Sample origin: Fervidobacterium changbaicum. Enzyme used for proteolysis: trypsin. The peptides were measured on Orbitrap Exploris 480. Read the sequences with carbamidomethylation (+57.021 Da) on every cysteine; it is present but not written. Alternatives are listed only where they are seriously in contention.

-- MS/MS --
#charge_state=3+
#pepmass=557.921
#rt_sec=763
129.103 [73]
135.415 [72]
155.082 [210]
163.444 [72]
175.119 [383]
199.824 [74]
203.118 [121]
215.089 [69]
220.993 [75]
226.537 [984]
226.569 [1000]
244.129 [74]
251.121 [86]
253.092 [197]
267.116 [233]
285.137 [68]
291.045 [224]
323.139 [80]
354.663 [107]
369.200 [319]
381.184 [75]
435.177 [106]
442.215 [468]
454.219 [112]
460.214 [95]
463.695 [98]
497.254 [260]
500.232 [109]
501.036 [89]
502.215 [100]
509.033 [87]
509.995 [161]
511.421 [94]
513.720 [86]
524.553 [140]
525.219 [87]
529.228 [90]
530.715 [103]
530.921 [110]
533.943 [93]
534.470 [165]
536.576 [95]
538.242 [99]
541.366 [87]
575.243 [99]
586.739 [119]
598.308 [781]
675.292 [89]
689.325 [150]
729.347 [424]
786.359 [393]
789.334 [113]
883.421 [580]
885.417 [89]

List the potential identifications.
#1 M[Oxidation]FHDKNPGMTQGHR 99%

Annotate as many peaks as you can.
internal-PG 155.08 | y1 175.12 | internal-DK 244.13 | internal-HD 253.09 | a2 267.12 | internal-FH 285.14 | y3 369.20 | y8++ 442.22 | b8-NH3++ 463.70 | y4 497.25 | y5 598.31 | b5 675.29 | y12++ 689.33 | y6 729.35 | b6 789.33 | y8 883.42

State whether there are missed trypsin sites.
1 in total, after K5.

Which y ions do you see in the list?
y1, y3, y4, y5, y6, y8 and y12.